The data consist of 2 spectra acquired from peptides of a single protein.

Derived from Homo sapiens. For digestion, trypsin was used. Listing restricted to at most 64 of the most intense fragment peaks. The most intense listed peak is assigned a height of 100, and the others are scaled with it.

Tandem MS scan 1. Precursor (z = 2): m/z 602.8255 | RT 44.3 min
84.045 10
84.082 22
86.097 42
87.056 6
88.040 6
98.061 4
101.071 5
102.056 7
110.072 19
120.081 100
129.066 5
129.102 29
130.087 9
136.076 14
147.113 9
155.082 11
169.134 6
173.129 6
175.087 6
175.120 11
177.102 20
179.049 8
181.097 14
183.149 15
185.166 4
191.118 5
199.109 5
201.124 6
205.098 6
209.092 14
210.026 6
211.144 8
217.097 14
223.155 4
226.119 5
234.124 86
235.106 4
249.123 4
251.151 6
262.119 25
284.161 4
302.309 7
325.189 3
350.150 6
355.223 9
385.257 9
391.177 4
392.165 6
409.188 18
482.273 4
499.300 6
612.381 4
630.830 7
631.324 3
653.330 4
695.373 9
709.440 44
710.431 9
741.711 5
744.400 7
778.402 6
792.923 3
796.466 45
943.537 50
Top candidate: NFFSPLNPIR
Match confidence: 0.99
Lower-ranked matches: none close
Matched peaks: 175.120 is y1 | 385.257 is y3 | 499.300 is y4 | 612.381 is y5 | 709.440 is y6 | 355.223 is y6++ | 796.466 is y7 | 943.537 is y8 | 262.119 is b2 | 409.188 is b3 | 482.273 is y4-NH3 | 391.177 is b3-H2O | 392.165 is b3-NH3 | 87.056 is a1 | 234.124 is a2 | 183.149 is internal PL-CO | 211.144 is internal PL | 217.097 is internal FS-H2O | 235.106 is internal FS | 325.189 is internal PLN | 86.097 is imm L/I | 120.081 is imm F

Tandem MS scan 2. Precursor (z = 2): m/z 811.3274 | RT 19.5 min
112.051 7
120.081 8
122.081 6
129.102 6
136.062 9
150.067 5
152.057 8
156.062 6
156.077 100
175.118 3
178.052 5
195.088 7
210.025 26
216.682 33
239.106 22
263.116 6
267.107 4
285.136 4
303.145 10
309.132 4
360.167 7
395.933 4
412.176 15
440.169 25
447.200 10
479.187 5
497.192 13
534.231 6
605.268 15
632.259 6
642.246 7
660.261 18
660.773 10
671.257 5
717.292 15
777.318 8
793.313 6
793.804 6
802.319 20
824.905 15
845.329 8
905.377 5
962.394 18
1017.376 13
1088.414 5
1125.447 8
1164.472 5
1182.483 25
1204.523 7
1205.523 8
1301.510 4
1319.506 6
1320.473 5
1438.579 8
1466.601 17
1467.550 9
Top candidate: GMGGHGYGGAGDASSGFH
Match confidence: 0.99
Lower-ranked matches: none close
Matched peaks: 156.077 is y1 | 303.145 is y2 | 360.167 is y3 | 447.200 is y4 | 534.231 is y5 | 605.268 is y6 | 777.318 is y8 | 905.377 is y10 | 962.394 is y11 | 1125.447 is y12 | 1182.483 is y13 | 717.292 is y16++ | 440.169 is b5 | 497.192 is b6 | 660.261 is b7 | 845.329 is b10 | 1017.376 is b12 | 1088.414 is b13 | 1319.506 is b16 | 285.136 is y2-H2O | 1164.472 is y13-H2O | 479.187 is b6-H2O | 642.246 is b7-H2O | 1301.510 is b16-H2O | 412.176 is a5 | 632.259 is a7 | 802.319 is precursor-H2O++ | 195.088 is internal GH | 309.132 is internal GGHG | 120.081 is imm F

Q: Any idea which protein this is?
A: Heterogeneous nuclear ribonucleoprotein H3 (HNRNPH3, P31942).

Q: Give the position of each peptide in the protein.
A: GMGGHGYGGAGDASSGFH (175-192), NFFSPLNPIR (213-222).

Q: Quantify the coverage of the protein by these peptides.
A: Out of 346 residues, 28; that is 8%.